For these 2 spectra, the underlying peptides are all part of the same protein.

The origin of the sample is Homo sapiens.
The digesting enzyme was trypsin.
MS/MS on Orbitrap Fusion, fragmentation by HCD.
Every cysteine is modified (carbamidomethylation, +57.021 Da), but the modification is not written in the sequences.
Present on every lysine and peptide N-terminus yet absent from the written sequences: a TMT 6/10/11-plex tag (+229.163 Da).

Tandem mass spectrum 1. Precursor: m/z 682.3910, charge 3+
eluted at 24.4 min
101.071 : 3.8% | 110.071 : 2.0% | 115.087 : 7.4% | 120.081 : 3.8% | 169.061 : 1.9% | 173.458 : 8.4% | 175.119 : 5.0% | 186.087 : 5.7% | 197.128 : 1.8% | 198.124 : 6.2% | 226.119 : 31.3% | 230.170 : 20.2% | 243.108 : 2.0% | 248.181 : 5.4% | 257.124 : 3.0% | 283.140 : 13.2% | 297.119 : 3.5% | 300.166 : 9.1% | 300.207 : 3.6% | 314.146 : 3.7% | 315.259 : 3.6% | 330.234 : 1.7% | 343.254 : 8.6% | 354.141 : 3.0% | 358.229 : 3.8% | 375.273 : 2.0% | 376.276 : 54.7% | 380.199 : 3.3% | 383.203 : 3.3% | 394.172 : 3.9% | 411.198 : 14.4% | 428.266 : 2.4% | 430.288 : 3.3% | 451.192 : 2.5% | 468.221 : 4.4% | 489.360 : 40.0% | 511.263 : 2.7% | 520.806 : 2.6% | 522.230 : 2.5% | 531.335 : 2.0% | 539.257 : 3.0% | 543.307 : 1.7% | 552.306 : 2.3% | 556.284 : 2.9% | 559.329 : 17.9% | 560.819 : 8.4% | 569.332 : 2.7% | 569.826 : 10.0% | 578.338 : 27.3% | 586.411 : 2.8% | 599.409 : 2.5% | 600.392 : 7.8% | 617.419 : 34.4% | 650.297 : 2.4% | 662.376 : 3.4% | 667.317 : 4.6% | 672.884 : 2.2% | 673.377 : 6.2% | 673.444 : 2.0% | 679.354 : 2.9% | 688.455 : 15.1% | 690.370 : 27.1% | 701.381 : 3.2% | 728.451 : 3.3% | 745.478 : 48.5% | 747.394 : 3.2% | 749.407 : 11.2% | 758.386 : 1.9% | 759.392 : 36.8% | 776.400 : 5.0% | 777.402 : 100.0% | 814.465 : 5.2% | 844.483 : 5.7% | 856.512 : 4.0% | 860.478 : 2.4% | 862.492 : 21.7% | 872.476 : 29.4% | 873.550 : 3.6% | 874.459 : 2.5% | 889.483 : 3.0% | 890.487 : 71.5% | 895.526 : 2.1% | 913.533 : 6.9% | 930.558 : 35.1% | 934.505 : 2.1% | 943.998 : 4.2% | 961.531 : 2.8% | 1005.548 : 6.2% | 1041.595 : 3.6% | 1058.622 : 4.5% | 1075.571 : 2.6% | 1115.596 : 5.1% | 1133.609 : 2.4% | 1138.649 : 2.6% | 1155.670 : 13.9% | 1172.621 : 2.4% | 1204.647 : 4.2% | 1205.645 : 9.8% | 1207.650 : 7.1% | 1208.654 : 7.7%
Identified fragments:
  376.276 y1 +K
  489.360 y2 +I
  617.419 y3 +Q
  688.455 y4 +A
  745.478 y5 +G
  930.558 y7 +GQ
  1058.622 y8 +Q
  1155.670 y9 +P
  578.338 y9^2
  343.254 b1 +I
  430.288 b2 +S
  559.329 b3 +E
  690.370 b4 +M
  777.402 b5 +S
  890.487 b6 +I
  1115.596 b8 +PQ
  1172.621 b9 +G
  599.409 y3-18
  600.392 y3-17
  728.451 y5-17
  856.512 y6-17
  913.533 y7-17
  1041.595 y8-17
  1138.649 y9-17
  569.826 y9-17^2
  759.392 b5-18
  872.476 b6-18
  315.259 a1
  531.335 a3
  662.376 a4
  749.407 a5
  862.492 a6
  186.087 internal QG
  198.124 internal PQ-28
  226.119 internal PQ
  243.108 internal GQG
  257.124 internal QGA
  283.140 internal PQG
  314.146 internal QGQ
  411.198 internal PQGQ
  468.221 internal PQGQG
  539.257 internal PQGQGA
  101.071 Imm-Q
  230.170 cleaved tag
Suggested sequence: ISEMSIPQGQGAQIK
Certainty: 99%

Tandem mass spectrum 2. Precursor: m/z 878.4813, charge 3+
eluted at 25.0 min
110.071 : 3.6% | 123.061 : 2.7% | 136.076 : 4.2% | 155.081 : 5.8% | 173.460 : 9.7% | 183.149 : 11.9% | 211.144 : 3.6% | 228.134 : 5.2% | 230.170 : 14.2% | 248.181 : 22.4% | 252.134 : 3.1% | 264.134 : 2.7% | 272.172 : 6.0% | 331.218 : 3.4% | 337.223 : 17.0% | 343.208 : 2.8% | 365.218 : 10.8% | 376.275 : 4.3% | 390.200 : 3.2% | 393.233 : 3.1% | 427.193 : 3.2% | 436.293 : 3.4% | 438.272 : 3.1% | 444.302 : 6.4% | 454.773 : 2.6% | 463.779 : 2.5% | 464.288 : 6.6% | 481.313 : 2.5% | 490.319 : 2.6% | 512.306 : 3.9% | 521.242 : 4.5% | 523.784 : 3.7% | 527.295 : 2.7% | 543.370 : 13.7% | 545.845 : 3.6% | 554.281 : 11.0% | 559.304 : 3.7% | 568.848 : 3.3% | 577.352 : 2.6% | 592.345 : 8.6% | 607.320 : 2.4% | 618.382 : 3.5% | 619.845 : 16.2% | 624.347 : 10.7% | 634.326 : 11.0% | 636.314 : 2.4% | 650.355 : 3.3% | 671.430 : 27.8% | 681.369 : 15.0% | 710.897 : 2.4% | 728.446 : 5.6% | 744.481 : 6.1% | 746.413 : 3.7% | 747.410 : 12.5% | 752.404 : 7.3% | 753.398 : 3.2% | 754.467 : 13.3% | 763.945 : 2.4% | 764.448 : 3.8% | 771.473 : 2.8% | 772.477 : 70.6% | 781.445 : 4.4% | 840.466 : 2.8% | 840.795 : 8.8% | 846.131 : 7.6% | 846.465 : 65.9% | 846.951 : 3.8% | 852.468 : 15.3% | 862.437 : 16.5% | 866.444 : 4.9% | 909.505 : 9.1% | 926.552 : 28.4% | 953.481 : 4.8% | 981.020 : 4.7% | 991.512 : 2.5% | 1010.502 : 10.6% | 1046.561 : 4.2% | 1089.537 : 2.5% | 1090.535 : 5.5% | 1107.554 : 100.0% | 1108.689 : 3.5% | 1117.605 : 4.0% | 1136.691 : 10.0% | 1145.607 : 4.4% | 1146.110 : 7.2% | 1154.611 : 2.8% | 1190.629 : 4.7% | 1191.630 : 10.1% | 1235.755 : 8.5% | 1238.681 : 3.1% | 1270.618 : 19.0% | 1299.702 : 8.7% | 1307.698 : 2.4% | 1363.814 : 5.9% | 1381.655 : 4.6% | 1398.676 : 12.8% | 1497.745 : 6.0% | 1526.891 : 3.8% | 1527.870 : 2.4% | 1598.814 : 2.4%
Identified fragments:
  272.172 y2 +PR
  343.208 y3 +A
  527.295 y5 +PS
  624.347 y6 +P
  681.369 y7 +G
  752.404 y8 +A
  866.444 y9 +N
  953.481 y10 +S
  1010.502 y11 +G
  1107.554 y12 +P
  554.281 y12^2
  1270.618 y13 +Y
  1398.676 y14 +Q
  1497.745 y15 +V
  331.218 b1 +T
  444.302 b2 +I
  543.370 b3 +V
  671.430 b4 +Q
  772.477 b5 +T
  926.552 b7 +PG
  1136.691 b9 +PI
  1235.755 b10 +V
  1363.814 b11 +Q
  1526.891 b12 +Y
  607.320 y6-17
  1089.537 y12-18
  1090.535 y12-17
  1381.655 y14-17
  754.467 b5-18
  744.481 a5
  1108.689 a9
  155.081 internal PG
  183.149 internal PI-28
  211.144 internal PI
  228.134 internal VQ
  252.134 internal PGP
  365.218 internal PGPI
  427.193 internal PGSNA
  438.272 internal PIVQ
  464.288 internal PGPIV
  592.345 internal PGPIVQ
  136.076 Imm-Y
  230.170 cleaved tag
Suggested sequence: TIVQTPGPIVQYPGSNAGPPSAPR
Certainty: 99%

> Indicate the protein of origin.
Testis-expressed basic protein 1 (TSBP1, Q5SRN2).

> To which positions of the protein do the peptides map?
TIVQTPGPIVQYPGSNAGPPSAPR (156-179), ISEMSIPQGQGAQIK (310-324).

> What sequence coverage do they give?
Sequence coverage: 39/563 residues, 7%.